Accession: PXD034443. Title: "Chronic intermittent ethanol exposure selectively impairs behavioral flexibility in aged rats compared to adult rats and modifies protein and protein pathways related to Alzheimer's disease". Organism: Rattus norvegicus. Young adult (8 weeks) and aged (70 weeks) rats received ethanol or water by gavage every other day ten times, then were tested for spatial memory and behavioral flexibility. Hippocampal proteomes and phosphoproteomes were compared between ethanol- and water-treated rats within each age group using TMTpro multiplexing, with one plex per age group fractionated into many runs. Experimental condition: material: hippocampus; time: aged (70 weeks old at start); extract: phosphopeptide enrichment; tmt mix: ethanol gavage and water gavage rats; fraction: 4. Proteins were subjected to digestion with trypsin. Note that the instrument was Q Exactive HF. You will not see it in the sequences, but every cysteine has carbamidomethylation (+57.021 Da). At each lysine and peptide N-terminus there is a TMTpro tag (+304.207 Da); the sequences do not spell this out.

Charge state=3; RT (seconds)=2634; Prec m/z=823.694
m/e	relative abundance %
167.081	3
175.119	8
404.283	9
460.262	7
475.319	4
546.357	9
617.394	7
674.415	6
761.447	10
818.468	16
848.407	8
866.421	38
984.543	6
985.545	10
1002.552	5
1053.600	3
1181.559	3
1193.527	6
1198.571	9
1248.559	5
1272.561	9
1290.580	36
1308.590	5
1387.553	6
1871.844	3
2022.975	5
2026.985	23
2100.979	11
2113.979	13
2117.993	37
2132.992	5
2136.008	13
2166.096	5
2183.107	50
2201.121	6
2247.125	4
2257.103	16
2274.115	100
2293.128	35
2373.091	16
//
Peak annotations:
y7 866.42
b7 818.47
b6 761.45
b3 546.36
b1 404.28
y7-H2O 848.41
y1 175.12
y3 460.26
b4 617.39
b9-H3PO4 984.54
y11 1387.55
b5 674.42
b2 475.32
Best candidate: VAAAGSGPS[+79.9663]PPCS[+79.9663]PGHDRER
Confidence: 0.99
Other candidates: none close
Chemical formula: C89[13C]7H156N30[15N]2O38P2S | Calculated monoisotopic mass: 2468.0630 Da | Share of listed intensity explained: 23% | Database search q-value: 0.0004 | From protein: Phosphatidylinositol 4-kinase type 2-alpha (Pi4k2a, Q99M64) | Taxon: Rattus norvegicus | Residues the ladder does not order: P8-S9, P10-S13, P14-D17, R18-E19